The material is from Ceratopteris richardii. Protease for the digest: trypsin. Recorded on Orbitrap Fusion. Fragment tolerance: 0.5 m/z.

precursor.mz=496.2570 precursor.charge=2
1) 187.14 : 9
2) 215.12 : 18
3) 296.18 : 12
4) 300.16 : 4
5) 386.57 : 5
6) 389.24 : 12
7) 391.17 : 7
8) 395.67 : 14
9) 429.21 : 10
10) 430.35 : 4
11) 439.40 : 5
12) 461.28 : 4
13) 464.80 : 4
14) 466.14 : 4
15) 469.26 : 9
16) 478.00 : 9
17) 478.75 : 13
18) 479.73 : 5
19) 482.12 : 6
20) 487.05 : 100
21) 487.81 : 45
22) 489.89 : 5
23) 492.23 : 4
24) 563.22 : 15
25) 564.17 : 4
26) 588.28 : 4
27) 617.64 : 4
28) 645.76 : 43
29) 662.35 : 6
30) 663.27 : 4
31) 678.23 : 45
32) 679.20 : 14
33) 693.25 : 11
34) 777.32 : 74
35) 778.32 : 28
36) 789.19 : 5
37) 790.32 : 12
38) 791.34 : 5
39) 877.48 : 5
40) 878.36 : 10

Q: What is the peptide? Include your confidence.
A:
* LTVDATTDR, probability 0.99

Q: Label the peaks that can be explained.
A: y3 = 391.17 | y4 = 492.23 | y5 = 563.22 | y6 = 678.23 | y7 = 777.32 | y7²⁺ = 389.24 | y8 = 878.36 | b2 = 215.12 | b4 = 429.21 | b3-H2O = 296.18 | b5-H2O = 482.12 | a2 = 187.14 | precursor-H2O²⁺ = 487.05 | y5 M+1 = 564.17 | y6 M+1 = 679.20 | y7 M+1 = 778.32

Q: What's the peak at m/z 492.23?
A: The peak at m/z 492.23 is the ion y4, which here means the last 4 residues (TTDR), charge 1+.

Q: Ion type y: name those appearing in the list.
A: y3, y4, y5, y6, y7 and y8.